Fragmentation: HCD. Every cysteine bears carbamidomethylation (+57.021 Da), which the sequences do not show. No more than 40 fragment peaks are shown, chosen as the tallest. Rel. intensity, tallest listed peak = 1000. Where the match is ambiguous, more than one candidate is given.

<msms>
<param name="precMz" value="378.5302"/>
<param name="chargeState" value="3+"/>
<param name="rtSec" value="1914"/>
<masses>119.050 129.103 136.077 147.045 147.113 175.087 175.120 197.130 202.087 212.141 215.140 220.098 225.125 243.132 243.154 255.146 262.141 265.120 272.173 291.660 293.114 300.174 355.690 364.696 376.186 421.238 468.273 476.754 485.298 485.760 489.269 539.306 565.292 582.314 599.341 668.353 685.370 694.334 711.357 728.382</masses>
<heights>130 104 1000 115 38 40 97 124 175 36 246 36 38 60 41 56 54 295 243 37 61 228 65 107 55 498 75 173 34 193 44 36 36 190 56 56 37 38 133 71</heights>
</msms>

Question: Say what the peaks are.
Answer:
m/z 136.077: immonium Y
m/z 421.238: y7 2+
m/z 265.120: a2
m/z 272.173: y2
m/z 300.174: y5 2+
m/z 485.760: y8 2+
m/z 582.314: y5-NH3
m/z 476.754: y8-H2O 2+
m/z 711.357: y6-NH3
m/z 364.696: y6 2+
m/z 175.120: y1
m/z 468.273: y4-NH3
m/z 728.382: y6
m/z 355.690: y6-H2O 2+
m/z 293.114: b2
m/z 599.341: y5
m/z 255.146: y2-NH3
m/z 243.154: y4 2+
m/z 291.660: y5-NH3 2+
m/z 485.298: y4

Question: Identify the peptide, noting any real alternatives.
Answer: {"YEIENGRPR": "confident, 99%"}

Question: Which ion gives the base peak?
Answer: m/z 136.077 is due to immonium Y, that is, the immonium ion of tyrosine.